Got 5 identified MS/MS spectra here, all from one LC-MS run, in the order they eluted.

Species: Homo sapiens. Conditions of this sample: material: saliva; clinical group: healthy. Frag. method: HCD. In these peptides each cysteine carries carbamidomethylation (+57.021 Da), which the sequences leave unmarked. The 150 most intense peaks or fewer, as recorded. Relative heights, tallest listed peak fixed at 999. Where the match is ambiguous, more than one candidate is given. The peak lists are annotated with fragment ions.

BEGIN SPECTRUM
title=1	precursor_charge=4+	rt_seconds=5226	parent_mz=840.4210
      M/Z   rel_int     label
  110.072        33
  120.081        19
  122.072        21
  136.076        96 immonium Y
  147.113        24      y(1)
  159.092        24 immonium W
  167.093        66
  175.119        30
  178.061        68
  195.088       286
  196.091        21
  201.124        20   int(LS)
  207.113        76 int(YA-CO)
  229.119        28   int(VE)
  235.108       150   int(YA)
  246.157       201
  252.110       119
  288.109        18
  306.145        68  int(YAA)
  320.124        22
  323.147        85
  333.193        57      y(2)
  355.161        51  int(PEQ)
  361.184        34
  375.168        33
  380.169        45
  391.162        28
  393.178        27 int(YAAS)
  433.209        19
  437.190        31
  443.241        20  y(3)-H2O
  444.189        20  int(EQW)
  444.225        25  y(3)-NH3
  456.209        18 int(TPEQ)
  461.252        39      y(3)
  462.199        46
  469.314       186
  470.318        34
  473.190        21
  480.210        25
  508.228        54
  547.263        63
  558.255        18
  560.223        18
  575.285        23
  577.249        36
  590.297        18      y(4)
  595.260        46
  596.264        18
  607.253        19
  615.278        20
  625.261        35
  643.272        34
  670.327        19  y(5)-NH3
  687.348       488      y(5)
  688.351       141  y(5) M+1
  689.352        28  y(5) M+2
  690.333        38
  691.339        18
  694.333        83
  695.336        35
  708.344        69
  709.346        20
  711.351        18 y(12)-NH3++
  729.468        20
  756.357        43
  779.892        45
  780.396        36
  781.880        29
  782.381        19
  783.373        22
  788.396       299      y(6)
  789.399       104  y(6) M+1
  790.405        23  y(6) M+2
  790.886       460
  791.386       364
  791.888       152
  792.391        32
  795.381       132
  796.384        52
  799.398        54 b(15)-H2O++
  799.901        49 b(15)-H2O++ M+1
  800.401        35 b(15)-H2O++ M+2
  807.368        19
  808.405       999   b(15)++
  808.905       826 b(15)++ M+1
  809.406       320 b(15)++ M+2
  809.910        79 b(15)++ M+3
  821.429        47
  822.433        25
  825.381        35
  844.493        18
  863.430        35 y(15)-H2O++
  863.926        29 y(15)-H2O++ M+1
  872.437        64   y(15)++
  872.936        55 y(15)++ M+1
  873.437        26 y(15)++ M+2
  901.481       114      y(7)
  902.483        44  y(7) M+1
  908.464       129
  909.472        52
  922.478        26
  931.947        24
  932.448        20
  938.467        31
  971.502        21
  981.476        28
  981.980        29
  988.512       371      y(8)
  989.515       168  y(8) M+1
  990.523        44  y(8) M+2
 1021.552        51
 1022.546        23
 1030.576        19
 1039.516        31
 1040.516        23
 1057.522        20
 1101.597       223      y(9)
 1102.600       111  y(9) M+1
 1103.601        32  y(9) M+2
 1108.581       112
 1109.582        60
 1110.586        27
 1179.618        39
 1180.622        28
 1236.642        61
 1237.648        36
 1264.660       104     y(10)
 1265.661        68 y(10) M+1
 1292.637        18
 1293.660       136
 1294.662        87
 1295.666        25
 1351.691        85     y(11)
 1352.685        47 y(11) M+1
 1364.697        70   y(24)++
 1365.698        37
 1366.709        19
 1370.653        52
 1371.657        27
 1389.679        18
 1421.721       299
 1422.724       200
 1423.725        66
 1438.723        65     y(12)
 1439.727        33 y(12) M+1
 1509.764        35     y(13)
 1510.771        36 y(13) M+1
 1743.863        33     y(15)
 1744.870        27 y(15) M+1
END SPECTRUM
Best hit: (ac)-TGVETTTPSKQSNNKYAASSYLSLTPEQWK (98%)

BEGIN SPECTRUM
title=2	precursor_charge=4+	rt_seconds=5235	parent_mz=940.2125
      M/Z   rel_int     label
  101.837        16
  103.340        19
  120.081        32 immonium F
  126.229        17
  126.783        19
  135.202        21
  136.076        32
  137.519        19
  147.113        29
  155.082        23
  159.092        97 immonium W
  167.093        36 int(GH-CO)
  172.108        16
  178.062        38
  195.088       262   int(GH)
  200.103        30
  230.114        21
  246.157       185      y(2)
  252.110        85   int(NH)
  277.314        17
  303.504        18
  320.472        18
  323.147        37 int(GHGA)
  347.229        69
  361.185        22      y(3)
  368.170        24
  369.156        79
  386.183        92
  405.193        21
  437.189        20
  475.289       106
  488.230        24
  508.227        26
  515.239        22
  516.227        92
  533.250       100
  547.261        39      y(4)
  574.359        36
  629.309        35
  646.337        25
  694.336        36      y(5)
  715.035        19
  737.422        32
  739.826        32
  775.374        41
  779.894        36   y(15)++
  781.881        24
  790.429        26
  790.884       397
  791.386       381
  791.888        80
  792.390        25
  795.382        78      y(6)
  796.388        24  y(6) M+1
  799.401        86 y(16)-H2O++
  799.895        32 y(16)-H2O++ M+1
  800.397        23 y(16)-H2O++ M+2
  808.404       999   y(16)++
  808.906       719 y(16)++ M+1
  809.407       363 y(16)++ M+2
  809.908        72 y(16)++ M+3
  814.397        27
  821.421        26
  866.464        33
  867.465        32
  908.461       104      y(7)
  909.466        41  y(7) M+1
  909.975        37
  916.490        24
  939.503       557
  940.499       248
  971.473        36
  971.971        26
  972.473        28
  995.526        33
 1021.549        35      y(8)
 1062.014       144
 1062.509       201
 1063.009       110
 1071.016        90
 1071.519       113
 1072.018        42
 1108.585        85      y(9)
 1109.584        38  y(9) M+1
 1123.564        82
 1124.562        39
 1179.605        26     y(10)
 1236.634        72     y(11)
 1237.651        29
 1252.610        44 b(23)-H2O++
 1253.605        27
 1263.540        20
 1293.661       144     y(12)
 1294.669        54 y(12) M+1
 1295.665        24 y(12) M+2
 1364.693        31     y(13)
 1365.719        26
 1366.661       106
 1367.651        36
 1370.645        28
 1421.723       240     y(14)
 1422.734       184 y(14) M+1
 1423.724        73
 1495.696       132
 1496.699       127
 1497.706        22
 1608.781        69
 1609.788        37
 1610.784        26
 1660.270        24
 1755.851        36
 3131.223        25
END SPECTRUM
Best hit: FMPSDRALVFVDNHDNQRGHGAGGASILTFWDAR (90%)

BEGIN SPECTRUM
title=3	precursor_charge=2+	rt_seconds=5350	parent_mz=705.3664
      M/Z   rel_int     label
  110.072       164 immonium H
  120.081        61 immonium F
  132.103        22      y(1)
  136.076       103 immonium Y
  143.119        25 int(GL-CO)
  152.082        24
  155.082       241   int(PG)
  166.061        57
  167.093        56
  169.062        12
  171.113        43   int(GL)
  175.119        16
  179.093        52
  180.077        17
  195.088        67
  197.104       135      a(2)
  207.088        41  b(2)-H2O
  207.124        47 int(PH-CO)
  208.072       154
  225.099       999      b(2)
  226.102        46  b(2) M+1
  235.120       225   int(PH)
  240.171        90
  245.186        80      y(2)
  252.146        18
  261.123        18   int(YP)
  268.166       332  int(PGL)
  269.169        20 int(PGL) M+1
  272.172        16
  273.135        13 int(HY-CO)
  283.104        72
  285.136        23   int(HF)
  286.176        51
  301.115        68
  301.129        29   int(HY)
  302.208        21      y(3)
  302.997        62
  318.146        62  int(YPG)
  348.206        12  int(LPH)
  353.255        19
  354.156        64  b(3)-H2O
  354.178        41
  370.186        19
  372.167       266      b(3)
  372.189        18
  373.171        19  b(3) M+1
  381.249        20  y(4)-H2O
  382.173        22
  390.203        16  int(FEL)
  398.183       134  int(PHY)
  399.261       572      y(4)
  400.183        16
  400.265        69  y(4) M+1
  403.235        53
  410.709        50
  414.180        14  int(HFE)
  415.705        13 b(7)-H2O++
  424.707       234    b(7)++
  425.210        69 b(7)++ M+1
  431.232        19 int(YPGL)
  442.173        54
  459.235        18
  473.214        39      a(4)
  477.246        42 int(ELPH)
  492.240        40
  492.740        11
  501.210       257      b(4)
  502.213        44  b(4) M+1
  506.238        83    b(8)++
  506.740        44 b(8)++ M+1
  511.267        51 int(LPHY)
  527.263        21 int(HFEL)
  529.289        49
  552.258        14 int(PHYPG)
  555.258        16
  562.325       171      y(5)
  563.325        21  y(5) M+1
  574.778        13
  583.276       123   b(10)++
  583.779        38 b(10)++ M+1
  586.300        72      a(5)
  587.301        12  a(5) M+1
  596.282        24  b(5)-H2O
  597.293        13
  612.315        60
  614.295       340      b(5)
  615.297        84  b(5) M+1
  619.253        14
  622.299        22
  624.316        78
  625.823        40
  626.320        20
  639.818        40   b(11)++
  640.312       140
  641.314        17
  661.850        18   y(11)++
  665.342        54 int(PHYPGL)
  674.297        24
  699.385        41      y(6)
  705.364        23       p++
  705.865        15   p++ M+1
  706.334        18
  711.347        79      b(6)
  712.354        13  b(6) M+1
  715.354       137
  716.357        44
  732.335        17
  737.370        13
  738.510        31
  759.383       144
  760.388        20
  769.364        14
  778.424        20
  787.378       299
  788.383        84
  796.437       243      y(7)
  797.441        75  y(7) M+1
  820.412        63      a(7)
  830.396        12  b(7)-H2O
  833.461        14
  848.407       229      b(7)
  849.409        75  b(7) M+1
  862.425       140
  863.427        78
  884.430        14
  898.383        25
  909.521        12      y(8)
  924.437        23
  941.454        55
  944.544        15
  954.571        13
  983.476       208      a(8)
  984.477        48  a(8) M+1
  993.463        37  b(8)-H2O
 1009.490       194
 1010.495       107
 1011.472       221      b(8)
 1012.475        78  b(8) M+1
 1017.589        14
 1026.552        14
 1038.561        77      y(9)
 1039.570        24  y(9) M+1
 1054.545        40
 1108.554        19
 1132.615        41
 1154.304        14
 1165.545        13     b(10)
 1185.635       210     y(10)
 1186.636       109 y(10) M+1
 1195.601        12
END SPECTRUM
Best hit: SHFELPHYPGLL (99%)

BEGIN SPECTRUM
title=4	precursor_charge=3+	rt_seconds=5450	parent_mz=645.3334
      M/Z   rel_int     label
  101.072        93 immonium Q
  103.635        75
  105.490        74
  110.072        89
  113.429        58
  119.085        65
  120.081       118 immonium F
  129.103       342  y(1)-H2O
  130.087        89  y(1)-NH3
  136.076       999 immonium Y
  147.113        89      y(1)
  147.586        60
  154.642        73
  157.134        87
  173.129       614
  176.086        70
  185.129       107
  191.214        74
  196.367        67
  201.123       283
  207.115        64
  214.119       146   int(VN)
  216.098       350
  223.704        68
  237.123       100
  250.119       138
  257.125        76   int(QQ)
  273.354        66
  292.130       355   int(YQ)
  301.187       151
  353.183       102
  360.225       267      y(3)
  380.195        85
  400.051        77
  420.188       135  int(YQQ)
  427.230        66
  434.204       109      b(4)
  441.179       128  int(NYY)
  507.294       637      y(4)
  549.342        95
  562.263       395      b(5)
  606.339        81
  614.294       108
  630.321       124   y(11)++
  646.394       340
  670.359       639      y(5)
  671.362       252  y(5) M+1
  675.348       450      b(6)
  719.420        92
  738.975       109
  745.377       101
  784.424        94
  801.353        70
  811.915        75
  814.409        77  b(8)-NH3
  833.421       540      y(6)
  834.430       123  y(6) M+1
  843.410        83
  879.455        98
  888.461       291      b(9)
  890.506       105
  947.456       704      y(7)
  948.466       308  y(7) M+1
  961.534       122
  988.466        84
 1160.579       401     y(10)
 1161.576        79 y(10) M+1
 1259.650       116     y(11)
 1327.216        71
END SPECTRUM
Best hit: AAYQQIVGGVNYYFNVK (99%)

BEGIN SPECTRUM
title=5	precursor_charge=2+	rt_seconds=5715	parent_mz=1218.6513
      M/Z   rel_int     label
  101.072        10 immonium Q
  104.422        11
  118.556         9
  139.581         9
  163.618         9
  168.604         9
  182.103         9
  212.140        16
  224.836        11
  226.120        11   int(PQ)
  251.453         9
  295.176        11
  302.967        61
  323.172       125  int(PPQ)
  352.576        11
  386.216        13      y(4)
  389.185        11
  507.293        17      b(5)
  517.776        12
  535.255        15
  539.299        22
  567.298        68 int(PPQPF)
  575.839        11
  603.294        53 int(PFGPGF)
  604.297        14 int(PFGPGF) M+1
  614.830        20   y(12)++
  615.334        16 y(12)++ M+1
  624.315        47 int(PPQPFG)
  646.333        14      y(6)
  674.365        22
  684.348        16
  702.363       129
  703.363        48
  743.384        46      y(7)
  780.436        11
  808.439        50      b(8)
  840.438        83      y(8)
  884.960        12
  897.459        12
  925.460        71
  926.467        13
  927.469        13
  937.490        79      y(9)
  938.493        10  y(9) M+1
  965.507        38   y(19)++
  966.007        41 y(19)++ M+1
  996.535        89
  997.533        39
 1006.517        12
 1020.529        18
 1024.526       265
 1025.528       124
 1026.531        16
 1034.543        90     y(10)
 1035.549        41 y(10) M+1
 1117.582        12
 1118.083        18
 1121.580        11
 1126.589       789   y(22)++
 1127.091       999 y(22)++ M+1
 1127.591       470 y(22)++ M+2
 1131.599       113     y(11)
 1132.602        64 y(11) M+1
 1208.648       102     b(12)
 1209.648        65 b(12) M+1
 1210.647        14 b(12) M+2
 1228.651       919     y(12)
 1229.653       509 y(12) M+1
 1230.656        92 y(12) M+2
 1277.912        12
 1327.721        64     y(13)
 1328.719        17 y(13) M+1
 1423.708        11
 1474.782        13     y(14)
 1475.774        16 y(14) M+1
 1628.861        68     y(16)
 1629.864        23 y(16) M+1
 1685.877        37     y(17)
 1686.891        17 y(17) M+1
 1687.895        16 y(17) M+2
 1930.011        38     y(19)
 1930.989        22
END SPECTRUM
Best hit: LAPPQPFGPGFVPPPPPPPYGPGR (99%)